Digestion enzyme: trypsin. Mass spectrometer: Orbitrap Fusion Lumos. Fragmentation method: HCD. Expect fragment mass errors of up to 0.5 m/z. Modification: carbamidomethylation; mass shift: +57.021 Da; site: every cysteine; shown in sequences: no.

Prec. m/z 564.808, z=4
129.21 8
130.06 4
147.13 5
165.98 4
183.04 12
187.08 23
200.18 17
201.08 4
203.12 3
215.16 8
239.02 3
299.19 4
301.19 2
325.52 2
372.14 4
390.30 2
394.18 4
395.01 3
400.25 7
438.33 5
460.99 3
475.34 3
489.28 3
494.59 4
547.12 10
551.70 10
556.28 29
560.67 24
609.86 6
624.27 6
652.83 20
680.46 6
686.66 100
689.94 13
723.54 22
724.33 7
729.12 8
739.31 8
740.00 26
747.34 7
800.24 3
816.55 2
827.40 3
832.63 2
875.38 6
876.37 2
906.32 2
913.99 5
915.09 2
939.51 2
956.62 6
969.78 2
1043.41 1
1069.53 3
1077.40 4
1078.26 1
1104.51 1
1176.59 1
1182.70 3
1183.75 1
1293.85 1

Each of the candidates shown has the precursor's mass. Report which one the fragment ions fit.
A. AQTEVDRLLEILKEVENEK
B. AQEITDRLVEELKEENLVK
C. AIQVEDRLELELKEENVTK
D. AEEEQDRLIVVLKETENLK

Answer: A
Matched b and y ions per candidate: 17 for A, 7 for B, 4 for C and 7 for D.

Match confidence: 0.99
Assignments: y(1) (147.13), y(3) (390.30), y(6) (747.34), y(7) (875.38), y(7)^2 (438.33), y(9)^2 (551.70), y(12)^2 (729.12), y(15)^2 (913.99), y(15)^3 (609.86), y(16)^3 (652.83), y(17)^3 (686.66), b(2) (200.18), b(3) (301.19), b(7) (800.24), b(14)^3 (547.12), y(1)-H2O (129.21), y(3)-H2O (372.14), b(2)-NH3 (183.04), precursor-H2O^4 (560.67), y(7)+i (876.37)